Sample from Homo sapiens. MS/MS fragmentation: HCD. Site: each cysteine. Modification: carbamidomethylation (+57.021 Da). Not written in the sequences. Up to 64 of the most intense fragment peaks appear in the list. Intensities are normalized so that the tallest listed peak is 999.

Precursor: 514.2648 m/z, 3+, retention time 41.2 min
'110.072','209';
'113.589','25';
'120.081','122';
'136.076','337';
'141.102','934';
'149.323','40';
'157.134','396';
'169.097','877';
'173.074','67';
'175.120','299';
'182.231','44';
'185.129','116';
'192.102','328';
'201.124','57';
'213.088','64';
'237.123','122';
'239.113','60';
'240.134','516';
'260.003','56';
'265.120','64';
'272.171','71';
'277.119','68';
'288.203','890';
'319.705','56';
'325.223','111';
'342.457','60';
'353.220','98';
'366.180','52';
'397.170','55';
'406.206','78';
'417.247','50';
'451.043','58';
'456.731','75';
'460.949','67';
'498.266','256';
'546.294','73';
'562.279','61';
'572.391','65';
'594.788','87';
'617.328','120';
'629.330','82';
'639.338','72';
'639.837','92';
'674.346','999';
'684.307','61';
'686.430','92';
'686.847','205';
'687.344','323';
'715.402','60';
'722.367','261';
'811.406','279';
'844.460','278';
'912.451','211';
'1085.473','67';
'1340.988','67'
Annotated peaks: [(110.072, "imm(H)"), (120.081, "imm(F)"), (141.102, "a(2)"), (157.134, "internal AL-CO"), (169.097, "b(2)"), (175.120, "y(1)"), (185.129, "internal AL"), (239.113, "internal TH"), (240.134, "b(3)"), (277.119, "internal FE"), (288.203, "y(2)"), (325.223, "a(4)"), (353.220, "b(4)"), (406.206, "y(7)^2"), (417.247, "y(3)"), (456.731, "y(8)^2"), (546.294, "y(4)"), (594.788, "y(10)^2"), (617.328, "y(5)"), (629.330, "b(6)"), (674.346, "y(6)"), (686.847, "y(12)^2"), (687.344, "y(12)^2+i"), (722.367, "y(13)^2"), (811.406, "y(7)"), (912.451, "y(8)")]
Peptide: PAALFETHGAEEIR, probability 99%
PTMs: none
Elemental formula: C68H105N19O22
Theoretical neutral mass: 1539.7682 Da
Share of listed intensity explained: 73%
Protein match: Conserved oligomeric Golgi complex subunit 1 (COG1, Q8WTW3)
Taxon: Homo sapiens
Precursor neutral mass: 1539.773 Da